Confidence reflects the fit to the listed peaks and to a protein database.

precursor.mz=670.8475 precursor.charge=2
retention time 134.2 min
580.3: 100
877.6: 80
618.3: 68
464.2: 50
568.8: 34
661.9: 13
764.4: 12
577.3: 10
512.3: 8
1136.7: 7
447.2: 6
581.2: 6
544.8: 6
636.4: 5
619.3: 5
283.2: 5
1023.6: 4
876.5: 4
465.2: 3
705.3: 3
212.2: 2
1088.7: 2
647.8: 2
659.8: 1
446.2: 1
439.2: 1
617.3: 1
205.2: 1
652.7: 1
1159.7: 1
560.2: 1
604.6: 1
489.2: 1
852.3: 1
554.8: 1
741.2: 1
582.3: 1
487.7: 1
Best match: (tmt)-C(cam)VFQLPNAY
Confidence: almost certain
Also possible: none found
Molecular formula: C59[13C]4H94N13[15N]O16S | Calculated monoisotopic mass: 1339.6797 Da | Intensity explained: 57% | Bonds covered: 5 of 8 | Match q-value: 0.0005 | Source protein: Xanthine dehydrogenase (PAPYR_7178, A0ABQ8UI25) | Observed mass: 1339.680 Da | Termini: one end was not made by the enzyme | Residues whose order the peaks leave open: C1-F3, P6-N7
Identified fragments:
m/z 464.2: y4
m/z 577.3: y5
m/z 705.3: y6
m/z 636.4: b3
m/z 764.4: b4
m/z 877.6: b5
m/z 1088.7: b7
m/z 1159.7: b8
m/z 447.2: y4-NH3
m/z 618.3: b3-H2O
m/z 661.9: precursor-H2O++
m/z 465.2: y4 isotope
m/z 619.3: b3-H2O isotope

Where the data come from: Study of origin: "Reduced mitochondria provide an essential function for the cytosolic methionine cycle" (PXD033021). The sample under study is from Paratrimastix pyriformis. Recorded for this sample: material: cells; tmt channels: differential centrifugation subcellular fractions (LOPIT). Protease: trypsin. Acquisition: CID on Orbitrap Fusion. Fragment tolerance: 0.5 m/z.